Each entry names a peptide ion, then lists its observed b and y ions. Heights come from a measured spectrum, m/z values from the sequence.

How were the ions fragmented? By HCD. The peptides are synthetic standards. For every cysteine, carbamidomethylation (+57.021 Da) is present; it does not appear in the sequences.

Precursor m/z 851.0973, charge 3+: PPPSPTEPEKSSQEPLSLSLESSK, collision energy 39
147.11,53 [y(1)] 195.11,65 [b(2)] 234.14,56 [y(2)] 321.18,100 [y(3)] 379.20,27 [b(4)] 450.22,52 [y(4)]
530.80,6 [y(10) 2+] 563.30,37 [y(5)] 577.30,7 [b(6)] 650.34,63 [y(6)] 706.34,40 [b(7)] 746.35,8 [b(14) 2+]
763.42,20 [y(7)] 850.45,45 [y(8)] 932.44,10 [b(9)] 1060.59,52 [y(10)] 1189.63,11 [y(11)] 1491.75,7 [y(14)]

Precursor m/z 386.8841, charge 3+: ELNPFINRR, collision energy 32
175.12,62 [y(1)] 223.14,3 [y(3) 2+] 243.13,2 [b(2)] 279.68,12 [y(4) 2+] 353.21,23 [y(5) 2+] 401.74,100 [y(6) 2+]
445.26,2 [y(3)] 458.76,36 [y(7) 2+] 515.30,7 [y(8) 2+] 558.35,5 [y(4)] 705.42,4 [y(5)]

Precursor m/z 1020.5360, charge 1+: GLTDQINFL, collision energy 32
171.11,27 [b(2)] 272.16,37 [b(3)] 279.17,23 [y(2)] 387.19,51 [b(4)] 515.25,100 [b(5)] 628.33,53 [b(6)]
889.44,26 [b(8)]

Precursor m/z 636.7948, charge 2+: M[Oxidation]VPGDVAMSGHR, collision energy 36
175.12,25 [y(1)] 247.11,11 [b(2)] 456.23,11 [y(4)] 513.74,17 [y(10) 2+] 587.27,14 [y(5)] 658.31,31 [y(6)]
757.38,25 [y(7)] 872.40,9 [y(8)] 929.43,26 [y(9)] 1026.48,100 [y(10)]

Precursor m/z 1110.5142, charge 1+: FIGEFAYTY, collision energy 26
182.08,2 [y(1)] 261.16,22 [b(2)] 283.13,16 [y(2)] 318.18,11 [b(3)] 446.19,16 [y(3)] 447.22,57 [b(4)]
517.23,3 [y(4)] 594.29,35 [b(5)] 664.30,20 [y(5)] 665.33,100 [b(6)] 793.34,2 [y(6)] 828.39,76 [b(7)]
850.36,9 [y(7)] 929.44,43 [b(8)] 963.45,3 [y(8)]

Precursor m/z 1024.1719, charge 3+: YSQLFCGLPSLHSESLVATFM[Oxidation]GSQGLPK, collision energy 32
147.11,12 [y(1)] 244.17,100 [y(2)] 251.10,10 [b(2)] 357.25,6 [y(3)] 379.16,38 [b(3)] 414.27,14 [y(4)]
492.25,13 [b(4)] 639.31,5 [b(5)] 686.38,23 [y(7)] 833.42,26 [y(8)] 834.42,8 [y(16) 2+] 980.49,15 [y(9)]
1051.53,18 [y(20) 2+] 1081.53,14 [y(10)] 1136.59,6 [y(22) 2+] 1152.57,35 [y(11)] 1216.60,15 [y(23) 2+] 1251.64,15 [y(12)]
1290.14,8 [y(24) 2+] 1403.68,4 [b(12)] 1451.76,6 [y(14)] 1580.80,5 [y(15)] 1667.83,6 [y(16)]

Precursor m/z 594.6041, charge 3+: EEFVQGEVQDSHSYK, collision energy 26
147.11,9 [y(1)] 259.09,21 [b(2)] 406.16,7 [b(3)] 432.70,3 [y(7) 2+] 482.23,11 [y(8) 2+] 546.75,5 [y(9) 2+]
575.26,100 [y(10) 2+] 621.30,10 [y(5)] 639.29,83 [y(11) 2+] 688.83,42 [y(12) 2+] 690.31,3 [b(6)] 736.33,13 [y(6)]
762.36,42 [y(13) 2+] 826.88,4 [y(14) 2+] 864.38,22 [y(7)] 963.45,7 [y(8)] 1092.50,3 [y(9)] 1149.52,9 [y(10)]
1277.58,4 [y(11)]